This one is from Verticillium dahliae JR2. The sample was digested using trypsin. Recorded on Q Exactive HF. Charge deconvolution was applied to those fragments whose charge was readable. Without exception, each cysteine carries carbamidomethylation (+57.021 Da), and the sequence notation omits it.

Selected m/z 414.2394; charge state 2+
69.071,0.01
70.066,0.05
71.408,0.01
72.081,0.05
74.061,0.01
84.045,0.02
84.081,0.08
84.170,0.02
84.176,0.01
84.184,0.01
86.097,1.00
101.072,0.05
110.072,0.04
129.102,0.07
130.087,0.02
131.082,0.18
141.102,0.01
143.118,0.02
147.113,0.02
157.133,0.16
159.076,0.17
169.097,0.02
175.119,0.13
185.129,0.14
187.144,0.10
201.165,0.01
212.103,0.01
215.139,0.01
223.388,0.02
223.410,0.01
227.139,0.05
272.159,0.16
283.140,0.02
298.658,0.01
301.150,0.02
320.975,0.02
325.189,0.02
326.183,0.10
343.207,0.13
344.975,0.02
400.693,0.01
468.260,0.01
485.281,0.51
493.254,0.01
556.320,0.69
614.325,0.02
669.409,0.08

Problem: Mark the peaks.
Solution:
175.119: y1
343.207: y3
556.320: y6
669.409: y7
159.076: b2
272.159: b3
485.281: b6
326.183: y3-NH3
468.260: y5-NH3
325.189: b4-H2O
131.082: a2
141.102: AP-CO internal
157.133: AI-CO internal
169.097: AP internal
185.129: AI internal
70.066: imm. P
86.097: imm. L/I

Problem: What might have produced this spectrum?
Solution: SAIAAAPAR
Certainty: 0.90

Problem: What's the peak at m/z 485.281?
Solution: m/z 485.281 corresponds to b6, i.e. the first 6 residues (SAIAAA), charge 1+.

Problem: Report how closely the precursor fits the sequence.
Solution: That is an error of -2.2 ppm, since the calculated m/z is 414.2403.